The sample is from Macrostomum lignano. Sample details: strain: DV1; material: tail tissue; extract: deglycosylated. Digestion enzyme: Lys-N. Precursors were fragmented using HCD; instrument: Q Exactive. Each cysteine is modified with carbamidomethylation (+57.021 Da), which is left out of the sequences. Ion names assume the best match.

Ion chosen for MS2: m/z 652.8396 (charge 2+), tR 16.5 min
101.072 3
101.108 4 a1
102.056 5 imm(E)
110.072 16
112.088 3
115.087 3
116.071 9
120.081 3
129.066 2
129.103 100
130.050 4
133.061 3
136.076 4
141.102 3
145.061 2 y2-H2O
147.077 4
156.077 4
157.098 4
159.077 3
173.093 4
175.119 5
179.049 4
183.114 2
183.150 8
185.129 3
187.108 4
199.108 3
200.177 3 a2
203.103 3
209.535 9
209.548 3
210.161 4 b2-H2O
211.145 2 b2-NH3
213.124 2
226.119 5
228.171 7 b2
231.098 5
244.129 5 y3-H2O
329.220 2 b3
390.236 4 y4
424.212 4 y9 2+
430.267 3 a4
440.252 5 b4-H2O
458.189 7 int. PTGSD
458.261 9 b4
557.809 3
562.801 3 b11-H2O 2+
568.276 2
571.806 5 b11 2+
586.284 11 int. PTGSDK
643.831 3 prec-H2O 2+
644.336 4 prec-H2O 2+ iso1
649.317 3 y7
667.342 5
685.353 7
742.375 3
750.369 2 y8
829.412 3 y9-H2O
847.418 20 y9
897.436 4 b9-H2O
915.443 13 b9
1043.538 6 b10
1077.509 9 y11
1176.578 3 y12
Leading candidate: KVTEPTGSDKVGS (near certain, 99%)
Chemical formula: C54H93N15O22
Share of listed intensity explained: 38%
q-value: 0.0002